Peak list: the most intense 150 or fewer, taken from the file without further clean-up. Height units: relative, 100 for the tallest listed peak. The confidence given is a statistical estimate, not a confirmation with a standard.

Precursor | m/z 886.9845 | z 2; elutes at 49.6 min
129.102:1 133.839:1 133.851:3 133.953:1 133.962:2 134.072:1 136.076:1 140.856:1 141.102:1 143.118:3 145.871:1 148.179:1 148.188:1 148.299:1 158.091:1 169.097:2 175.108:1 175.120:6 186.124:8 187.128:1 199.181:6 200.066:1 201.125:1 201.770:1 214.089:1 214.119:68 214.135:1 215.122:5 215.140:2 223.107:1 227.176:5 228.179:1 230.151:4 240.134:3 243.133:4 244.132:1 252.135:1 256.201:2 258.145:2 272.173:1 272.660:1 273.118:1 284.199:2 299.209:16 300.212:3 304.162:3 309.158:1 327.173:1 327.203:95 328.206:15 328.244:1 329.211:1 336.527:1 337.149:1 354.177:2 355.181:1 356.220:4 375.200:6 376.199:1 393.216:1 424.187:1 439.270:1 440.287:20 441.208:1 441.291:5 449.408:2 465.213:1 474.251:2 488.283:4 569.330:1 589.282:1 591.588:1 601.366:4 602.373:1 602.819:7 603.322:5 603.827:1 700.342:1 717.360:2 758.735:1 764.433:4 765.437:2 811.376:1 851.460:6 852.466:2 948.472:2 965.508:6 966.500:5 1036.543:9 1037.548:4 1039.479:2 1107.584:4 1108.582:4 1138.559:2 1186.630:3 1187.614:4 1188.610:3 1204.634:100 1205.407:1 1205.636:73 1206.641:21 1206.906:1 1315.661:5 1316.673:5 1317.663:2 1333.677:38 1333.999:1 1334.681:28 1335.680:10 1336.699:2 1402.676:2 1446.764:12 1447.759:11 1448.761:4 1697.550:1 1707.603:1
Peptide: (+43.01)-GLLIEPAANSYLLAER, probability 90%
Modified residues: carbamylation on the N-terminus
Chemical formula: C79H129N21O25
Explained intensity: 90%
Bond coverage: 14 of 15
Protein match: Protein-glutamine gamma-glutamyltransferase 2 (TGM2, A0A0B8RZZ6)
Location: 565-580
Residues the ladder does not order: G1-L2
Peak identities: 1204.634 is y11; 327.203 is b3; 1205.636 is y11 isotope; 214.119 is b2; 1333.677 is y12; 1334.681 is y12 isotope; 1206.641 is y11 2nd isotope; 440.287 is b4; 299.209 is a3; 328.206 is b3 isotope; 1446.764 is y13; 1447.759 is y13 isotope; 1335.680 is y12 2nd isotope; 1036.543 is y9; 186.124 is a2; 602.819 is y11++; 965.508 is y8; 175.120 is y1; 199.181 is internal LL-CO; 851.460 is y7; 375.200 is y3; 1315.661 is y12-H2O; 215.122 is b2 isotope; 441.291 is b4 isotope; 603.322 is y11++ isotope; 1316.673 is y12-H2O isotope; 227.176 is internal LL; 1187.614 is y11-NH3; 356.220 is internal LIE; 601.366 is y5; 1037.548 is y9 isotope; 1107.584 is y10; 488.283 is y4; 243.133 is internal IE; 1448.761 is y13 2nd isotope; 1108.582 is y10 isotope; 764.433 is y6; 1188.610 is y11-NH3 isotope; 304.162 is y2; 1186.630 is y11-H2O; 300.212 is a3 isotope; 240.134 is internal PAA; 852.466 is y7 isotope; 169.097 is internal PA; 474.251 is y8-H2O++; 948.472 is y8-NH3; 215.140 is internal IE-CO; 765.437 is y6 isotope; 354.177 is internal PAAN; 141.102 is internal PA-CO; 602.373 is y5 isotope; 441.208 is internal PAANS; 569.330 is b5; 329.211 is b3 2nd isotope; 136.076 is imm. Y; 603.827 is y11++ 2nd isotope; 355.181 is internal PAAN isotope; 187.128 is a2 isotope; 228.179 is internal LL isotope; 273.118 is internal ANS; 158.091 is y1-NH3

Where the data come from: Derived from Sus scrofa domesticus. The sample: material: decellularized heart extracellular matrix hydrogel. The peptides result from digestion with trypsin. Instrument: Q Exactive HF, HCD.